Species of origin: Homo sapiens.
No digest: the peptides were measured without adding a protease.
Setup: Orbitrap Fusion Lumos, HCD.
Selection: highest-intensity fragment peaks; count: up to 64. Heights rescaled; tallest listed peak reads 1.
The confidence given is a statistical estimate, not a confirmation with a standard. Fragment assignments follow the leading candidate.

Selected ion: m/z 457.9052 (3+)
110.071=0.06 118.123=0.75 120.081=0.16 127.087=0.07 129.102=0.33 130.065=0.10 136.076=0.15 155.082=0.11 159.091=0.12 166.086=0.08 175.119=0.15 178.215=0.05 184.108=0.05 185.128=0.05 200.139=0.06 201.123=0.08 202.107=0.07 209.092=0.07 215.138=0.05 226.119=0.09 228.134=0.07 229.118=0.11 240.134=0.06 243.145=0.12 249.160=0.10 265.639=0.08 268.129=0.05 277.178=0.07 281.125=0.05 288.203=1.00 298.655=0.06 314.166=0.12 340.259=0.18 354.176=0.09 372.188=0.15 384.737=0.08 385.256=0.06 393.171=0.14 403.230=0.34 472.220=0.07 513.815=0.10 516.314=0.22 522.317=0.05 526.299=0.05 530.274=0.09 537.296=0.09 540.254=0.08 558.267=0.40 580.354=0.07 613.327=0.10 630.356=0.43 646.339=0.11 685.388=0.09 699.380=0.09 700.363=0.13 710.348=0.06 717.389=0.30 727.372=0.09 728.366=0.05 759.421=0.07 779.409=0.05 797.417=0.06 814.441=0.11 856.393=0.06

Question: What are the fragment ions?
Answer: y1 +R = 175.12; y2 +L = 288.20; y3 +D = 403.23; y4 +L = 516.31; y5 +N = 630.36; y6 +S = 717.39; y7 +P = 814.44; b2 +NK = 243.15; b3 +E = 372.19; b4 +W = 558.27; b7 +PSN = 856.39; y5-NH3 = 613.33; y6-H2O = 699.38; y6-NH3 = 700.36; y7-NH3 = 797.42; b2-NH3 = 226.12; b3-H2O = 354.18; b4-H2O = 540.25; a4 = 530.27; int. NL-CO = 200.14; int. LD-CO = 201.12; int. NL = 228.13; int. LD = 229.12; imm W = 159.09

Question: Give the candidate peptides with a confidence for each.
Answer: NKEWPSNLDLR
Conf.: 0.99
Could also be: none in contention

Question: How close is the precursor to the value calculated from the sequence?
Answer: Calc. m/z 457.9054, error -0.4 ppm.